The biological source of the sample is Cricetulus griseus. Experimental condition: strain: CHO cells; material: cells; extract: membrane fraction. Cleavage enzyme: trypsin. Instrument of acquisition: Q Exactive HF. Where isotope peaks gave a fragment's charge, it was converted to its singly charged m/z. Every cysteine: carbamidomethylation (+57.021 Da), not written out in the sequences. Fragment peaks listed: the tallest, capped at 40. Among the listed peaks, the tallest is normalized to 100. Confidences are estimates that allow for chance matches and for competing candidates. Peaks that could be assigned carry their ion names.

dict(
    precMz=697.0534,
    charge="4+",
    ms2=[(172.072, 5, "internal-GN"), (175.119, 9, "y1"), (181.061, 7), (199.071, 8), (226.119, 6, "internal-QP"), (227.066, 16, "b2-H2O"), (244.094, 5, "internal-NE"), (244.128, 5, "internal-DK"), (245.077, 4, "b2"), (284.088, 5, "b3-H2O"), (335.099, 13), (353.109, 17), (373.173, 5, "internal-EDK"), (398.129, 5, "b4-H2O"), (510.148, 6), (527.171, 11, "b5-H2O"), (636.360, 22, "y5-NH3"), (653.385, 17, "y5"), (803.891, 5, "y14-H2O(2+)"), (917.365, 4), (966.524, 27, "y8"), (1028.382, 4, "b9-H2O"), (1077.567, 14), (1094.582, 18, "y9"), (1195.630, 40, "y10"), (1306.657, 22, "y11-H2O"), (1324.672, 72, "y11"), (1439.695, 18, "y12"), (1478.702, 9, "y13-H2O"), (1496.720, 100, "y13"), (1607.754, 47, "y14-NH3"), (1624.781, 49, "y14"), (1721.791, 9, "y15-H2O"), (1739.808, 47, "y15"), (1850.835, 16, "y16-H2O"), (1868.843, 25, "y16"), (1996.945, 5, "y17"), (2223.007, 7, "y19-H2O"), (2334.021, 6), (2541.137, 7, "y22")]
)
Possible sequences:
1. EDGNEEDKEN(deam)QGDETQGQQPPQRR - moderate, 75%
2. EDGNEEDKENQGDETQGQQPPQRR via the M+1 peak - very weak, 10%
3. EDGNEEDKENQ(deam)GDETQGQQPPQRR - very weak, 10%